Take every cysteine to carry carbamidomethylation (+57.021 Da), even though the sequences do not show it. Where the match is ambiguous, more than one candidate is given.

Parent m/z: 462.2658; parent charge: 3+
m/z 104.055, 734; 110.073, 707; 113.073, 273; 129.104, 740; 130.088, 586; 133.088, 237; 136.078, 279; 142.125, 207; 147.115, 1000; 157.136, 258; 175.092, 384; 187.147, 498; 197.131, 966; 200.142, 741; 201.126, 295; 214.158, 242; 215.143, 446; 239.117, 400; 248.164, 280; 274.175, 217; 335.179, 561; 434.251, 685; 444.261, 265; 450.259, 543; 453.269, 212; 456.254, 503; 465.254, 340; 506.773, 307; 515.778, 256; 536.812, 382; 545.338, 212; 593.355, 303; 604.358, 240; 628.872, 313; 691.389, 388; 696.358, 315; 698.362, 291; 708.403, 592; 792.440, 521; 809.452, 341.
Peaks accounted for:
* 147.115 = y1
* 335.179 = y3
* 434.251 = y4
* 604.358 = y6
* 691.389 = y7
* 792.440 = y8
* 465.254 = y9^2
* 515.778 = y10^2
* 593.355 = b5
* 129.104 = y1-H2O
* 130.088 = y1-NH3
* 506.773 = y10-H2O^2
* 214.158 = a2
* 187.147 = int LT-CO
* 197.131 = int LT-H2O
* 215.143 = int LT
* 239.117 = int TH
* 104.055 = imm(M)
* 110.073 = imm(H)
Proposed sequence: QLLTHTSGIVGMK
Probability: 0.99
Could also be: none
Modified residues: none
Chemical formula: C60H105N17O18S
Theoretical neutral mass: 1383.7544 Da
Error: +15.3 ppm
Intensity explained: 58%
Cleavages seen: 8 of 12
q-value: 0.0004
Observed mass: 1383.776 Da
Residues whose order the peaks leave open: Q1-L3, G8-I9, G11-M12

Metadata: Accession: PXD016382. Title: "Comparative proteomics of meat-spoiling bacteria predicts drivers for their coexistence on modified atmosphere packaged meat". Experimental condition: material: bacterial cells; medium: meat simulation medium; time: exponential growth phase. The sample was digested using trypsin. Instrument used: Q Exactive HF-X. Fragmentation used: HCD.